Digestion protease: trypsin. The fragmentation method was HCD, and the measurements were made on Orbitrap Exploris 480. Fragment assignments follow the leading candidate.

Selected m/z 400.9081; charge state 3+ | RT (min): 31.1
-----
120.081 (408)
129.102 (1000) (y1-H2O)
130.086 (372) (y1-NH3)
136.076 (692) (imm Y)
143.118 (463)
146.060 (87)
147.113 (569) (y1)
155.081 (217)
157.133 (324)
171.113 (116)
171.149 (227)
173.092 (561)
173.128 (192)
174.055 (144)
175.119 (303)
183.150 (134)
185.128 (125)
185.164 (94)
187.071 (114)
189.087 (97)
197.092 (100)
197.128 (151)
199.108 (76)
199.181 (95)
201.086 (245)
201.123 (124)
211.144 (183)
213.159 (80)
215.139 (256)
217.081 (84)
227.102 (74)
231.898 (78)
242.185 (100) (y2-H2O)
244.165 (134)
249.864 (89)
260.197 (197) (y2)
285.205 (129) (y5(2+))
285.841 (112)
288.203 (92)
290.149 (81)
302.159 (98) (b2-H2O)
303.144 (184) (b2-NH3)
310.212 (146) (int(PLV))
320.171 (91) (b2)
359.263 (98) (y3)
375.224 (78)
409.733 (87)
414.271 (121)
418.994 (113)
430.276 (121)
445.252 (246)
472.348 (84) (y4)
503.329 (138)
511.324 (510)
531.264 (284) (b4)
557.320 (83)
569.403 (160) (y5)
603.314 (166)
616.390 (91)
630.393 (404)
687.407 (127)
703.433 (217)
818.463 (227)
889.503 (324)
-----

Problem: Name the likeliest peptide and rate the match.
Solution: YRPNTPLVLK
Posterior probability: 99%
Looks chimeric with: AEIADSIKLDK [z=3] - 201.086: b2, 375.224: y3, 703.433: y6, 818.463: y7, 889.503: y8